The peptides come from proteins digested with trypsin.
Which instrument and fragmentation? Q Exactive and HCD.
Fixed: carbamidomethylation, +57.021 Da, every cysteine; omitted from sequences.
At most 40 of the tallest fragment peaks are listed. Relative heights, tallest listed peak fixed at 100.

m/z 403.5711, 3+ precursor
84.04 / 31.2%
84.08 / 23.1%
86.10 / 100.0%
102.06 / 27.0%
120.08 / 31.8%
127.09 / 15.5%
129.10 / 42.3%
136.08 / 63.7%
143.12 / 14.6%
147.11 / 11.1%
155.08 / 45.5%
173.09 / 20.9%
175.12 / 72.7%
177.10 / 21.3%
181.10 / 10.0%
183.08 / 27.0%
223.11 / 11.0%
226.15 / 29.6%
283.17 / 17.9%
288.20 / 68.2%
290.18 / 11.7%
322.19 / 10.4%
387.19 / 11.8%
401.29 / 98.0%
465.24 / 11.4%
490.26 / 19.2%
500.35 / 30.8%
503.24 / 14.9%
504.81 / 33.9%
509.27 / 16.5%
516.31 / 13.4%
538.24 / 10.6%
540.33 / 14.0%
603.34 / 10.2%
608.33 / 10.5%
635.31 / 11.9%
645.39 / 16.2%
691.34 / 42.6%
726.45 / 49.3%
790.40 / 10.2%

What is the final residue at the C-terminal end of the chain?
Arginine, R.

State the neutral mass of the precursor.
1207.691 Da = 3 × (m/z − 1.00728).

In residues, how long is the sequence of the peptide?
Length: 11 residues.

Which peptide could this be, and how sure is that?
EAGPKPEVLLR
Probability correct: 99%

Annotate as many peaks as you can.
* 84.04 = Imm-E-H2O
* 84.08 = Imm-K-NH3
* 86.10 = Imm-L/I
* 102.06 = a1
* 127.09 = int GP-CO
* 155.08 = int GP
* 173.09 = a2
* 175.12 = y1
* 183.08 = b2-H2O
* 226.15 = int PK
* 283.17 = int GPK
* 288.20 = y2
* 401.29 = y3
* 465.24 = b5-H2O
* 500.35 = y4
* 504.81 = y9²⁺
* 540.33 = y10²⁺
* 691.34 = b7-H2O
* 726.45 = y6
* 790.40 = b8-H2O

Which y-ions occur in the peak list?
y1, y2, y3, y4, y6, y9 and y10.

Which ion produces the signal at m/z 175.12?
The ion y1 gives the peak at m/z 175.12; it corresponds to the last residue (R), charge 1+.